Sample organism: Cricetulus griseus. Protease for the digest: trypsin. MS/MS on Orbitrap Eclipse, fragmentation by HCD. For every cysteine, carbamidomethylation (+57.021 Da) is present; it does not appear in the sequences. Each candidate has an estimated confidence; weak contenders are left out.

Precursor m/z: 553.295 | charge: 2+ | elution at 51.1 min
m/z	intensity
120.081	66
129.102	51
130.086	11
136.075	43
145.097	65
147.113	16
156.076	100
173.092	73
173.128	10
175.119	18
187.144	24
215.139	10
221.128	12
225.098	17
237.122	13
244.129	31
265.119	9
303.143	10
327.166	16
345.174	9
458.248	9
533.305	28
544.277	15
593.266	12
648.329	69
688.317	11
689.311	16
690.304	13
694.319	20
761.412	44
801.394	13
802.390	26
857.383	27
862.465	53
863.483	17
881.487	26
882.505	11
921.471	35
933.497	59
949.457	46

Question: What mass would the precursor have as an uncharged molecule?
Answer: Neutral mass: 1104.575 Da; formula: (m/z − 1.00728) × 2.

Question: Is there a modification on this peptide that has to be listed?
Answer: Negative.

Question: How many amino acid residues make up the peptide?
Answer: The peptide has 11 residues.

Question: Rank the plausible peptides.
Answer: TAATIDSLASR
P(correct): 0.99
Alternatives: n/a

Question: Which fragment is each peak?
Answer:
* 173.092 = b2
* 648.329 = y6
* 145.097 = a2
* 933.497 = y9
* 862.465 = y8
* 761.412 = y7
* 244.129 = b3
* 533.305 = y5
* 187.144 = internal TI-CO
* 175.119 = y1
* 327.166 = b4-H2O
* 215.139 = internal TI
* 458.248 = y9-H2O²⁺
* 345.174 = b4

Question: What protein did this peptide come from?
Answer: Mediator of RNA polymerase II transcription subunit 17 (Med17, G3HSP6), residues 442 to 452.

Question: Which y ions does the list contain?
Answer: y1, y5, y6, y7, y8 and y9.